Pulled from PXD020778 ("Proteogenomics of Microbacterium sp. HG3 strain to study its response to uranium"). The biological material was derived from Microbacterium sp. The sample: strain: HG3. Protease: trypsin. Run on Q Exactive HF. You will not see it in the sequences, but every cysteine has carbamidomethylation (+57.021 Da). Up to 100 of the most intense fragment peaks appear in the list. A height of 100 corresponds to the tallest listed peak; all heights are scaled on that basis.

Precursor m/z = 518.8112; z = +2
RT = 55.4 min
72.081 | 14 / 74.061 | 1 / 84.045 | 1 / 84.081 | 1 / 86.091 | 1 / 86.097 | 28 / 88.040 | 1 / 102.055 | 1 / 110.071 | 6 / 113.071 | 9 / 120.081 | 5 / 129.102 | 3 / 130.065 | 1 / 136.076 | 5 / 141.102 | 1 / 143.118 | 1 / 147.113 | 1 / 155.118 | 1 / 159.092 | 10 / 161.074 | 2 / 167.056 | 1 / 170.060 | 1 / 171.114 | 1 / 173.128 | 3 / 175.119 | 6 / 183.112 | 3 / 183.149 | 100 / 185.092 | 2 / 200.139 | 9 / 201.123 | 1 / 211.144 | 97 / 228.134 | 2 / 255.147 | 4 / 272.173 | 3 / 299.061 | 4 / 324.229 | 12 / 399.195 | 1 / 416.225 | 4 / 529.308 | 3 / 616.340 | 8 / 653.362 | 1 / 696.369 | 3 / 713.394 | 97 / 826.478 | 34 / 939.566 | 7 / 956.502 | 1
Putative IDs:
1. PILPSISGPR, near certain
Mass error: +0.2 ppm; Cleavages seen: 8 of 9; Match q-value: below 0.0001; Neutral mass: 1035.608 Da; Residues the ladder does not order: S7-G8
Assigned peaks: 86.10 is imm L/I, 173.13 is int(SI-CO), 175.12 is y1, 183.11 is int(SI-H2O), 183.15 is a2, 185.09 is int(PS), 201.12 is int(SI), 211.14 is b2, 255.15 is y2-NH3, 272.17 is y2, 324.23 is b3, 399.20 is y4-NH3, 416.23 is y4, 529.31 is y5, 616.34 is y6, 696.37 is y7-NH3, 713.39 is y7, 826.48 is y8, 939.57 is y9